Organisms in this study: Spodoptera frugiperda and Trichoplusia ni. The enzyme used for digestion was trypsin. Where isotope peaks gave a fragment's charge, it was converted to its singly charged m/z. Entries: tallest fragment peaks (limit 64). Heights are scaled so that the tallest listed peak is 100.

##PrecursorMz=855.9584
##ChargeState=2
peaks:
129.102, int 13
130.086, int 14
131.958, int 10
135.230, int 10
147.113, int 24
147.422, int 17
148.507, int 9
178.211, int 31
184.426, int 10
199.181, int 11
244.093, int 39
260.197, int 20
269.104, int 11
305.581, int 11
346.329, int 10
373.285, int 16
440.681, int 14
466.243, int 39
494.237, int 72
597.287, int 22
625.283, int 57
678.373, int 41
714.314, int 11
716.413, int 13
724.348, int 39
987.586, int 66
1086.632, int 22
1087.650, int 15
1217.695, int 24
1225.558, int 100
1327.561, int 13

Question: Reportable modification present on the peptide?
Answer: Yes. Reportable: deamidation on N11.

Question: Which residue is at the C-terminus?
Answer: Lysine, written K.

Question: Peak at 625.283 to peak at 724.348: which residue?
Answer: The spacing of 99.065 matches valine (V), whose residue mass is 99.068.

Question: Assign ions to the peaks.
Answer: 129.102 y1-H2O, 130.086 y1-NH3, 147.113 y1, 244.093 b3, 260.197 y2, 373.285 y3, 466.243 a5, 494.237 b5, 597.287 a6, 625.283 b6, 716.413 y6, 724.348 b7, 987.586 y9, 1086.632 y10, 1217.695 y11, 1225.558 b12

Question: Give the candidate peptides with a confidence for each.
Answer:
1. DGALHMVGTLN[Deamidated]DILIK - highly likely